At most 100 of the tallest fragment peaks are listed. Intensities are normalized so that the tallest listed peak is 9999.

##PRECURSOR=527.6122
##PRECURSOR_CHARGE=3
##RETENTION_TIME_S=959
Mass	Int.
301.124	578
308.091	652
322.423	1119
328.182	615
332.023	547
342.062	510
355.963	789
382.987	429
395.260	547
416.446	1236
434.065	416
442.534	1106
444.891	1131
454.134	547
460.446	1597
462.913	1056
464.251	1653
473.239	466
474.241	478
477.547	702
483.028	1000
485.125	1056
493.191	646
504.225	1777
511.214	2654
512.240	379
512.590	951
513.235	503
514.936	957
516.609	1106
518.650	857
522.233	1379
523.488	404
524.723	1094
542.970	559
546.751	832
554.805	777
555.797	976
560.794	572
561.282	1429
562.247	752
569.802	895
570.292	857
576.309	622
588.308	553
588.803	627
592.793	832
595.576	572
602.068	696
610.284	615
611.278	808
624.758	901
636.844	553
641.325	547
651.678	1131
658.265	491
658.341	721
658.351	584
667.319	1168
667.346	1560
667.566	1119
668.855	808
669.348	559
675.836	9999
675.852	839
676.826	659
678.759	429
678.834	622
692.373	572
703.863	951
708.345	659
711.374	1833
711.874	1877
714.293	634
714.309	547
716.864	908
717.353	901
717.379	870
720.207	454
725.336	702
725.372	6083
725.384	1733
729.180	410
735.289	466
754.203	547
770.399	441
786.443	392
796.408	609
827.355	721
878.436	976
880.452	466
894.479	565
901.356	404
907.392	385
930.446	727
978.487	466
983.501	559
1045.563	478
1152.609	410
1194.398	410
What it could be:
1. KTQDPAKAPNSPDVL (90%)
Error: -3.7 ppm
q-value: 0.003
Protein's organism: Mus musculus
Residues the ladder does not order: K1-D4, K7-S11, P12-D13
Peak identities: 675.836 (b13++); 725.372 (b14++); 511.214 (int(PNSPD)); 667.346 (y13-H2O++); 561.282 (b11-NH3++); 667.319 (b13-NH3++); 716.864 (b14-NH3++); 569.802 (b11++); 570.292 (b5); 554.805 (y11++); 328.182 (y3-H2O); 610.284 (int(PNSPDV)); 560.794 (b11-H2O++); 641.325 (b6); 473.239 (b4)

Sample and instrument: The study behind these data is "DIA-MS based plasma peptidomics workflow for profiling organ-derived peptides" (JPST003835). The sample originates from Mus musculus. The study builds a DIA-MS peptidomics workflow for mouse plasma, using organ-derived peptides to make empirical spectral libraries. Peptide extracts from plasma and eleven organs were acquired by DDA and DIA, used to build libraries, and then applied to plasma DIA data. The sample: material: liver; extract: endogenous peptide extract. No digest: the peptides were measured without adding a protease. Spectrometer: timsTOF HT.